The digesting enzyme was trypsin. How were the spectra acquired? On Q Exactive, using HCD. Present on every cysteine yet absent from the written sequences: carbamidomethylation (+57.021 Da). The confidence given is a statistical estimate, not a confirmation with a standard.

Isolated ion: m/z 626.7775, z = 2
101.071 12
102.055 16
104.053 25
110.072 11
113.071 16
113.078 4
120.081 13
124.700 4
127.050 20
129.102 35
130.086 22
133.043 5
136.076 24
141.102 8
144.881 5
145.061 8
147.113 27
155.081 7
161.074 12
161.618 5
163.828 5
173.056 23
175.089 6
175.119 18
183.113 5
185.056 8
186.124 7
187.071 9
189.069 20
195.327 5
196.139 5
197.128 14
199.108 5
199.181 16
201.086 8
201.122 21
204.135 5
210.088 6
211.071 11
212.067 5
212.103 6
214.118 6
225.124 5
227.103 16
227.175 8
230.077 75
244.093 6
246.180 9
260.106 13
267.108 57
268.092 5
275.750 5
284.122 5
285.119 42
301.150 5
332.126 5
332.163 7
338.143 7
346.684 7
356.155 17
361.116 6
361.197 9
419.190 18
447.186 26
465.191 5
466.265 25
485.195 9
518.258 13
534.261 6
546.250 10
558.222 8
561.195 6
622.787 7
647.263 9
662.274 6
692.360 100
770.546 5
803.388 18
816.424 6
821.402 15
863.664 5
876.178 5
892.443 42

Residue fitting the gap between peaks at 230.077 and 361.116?
The gap comes to 131.039. The residue that fits is methionine (M), residue mass 131.040.

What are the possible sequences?
- GDGMAEPEGYVK (0.99)

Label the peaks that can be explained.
{"102.055": "Imm-E", "104.053": "Imm-M", "129.102": "y1-H2O", "130.086": "y1-NH3", "136.076": "Imm-Y", "145.061": "a2", "147.113": "y1", "173.056": "b2", "212.067": "b3-H2O", "230.077": "b3", "246.180": "y2", "260.106": "int. GMA", "284.122": "int. PEG", "332.126": "int. MAE", "346.684": "y6++", "361.116": "b4", "447.186": "int. PEGY", "466.265": "y4", "561.195": "b6", "692.360": "y6", "803.388": "y7-H2O", "821.402": "y7", "892.443": "y8"}

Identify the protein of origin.
Perforin-1-like (LOC106566444, A0A1S3LHF2), residues 413 to 424.

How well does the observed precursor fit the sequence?
With a calculated m/z of 626.7794, the error comes to -3.0 ppm.

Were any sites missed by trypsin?
No missed sites.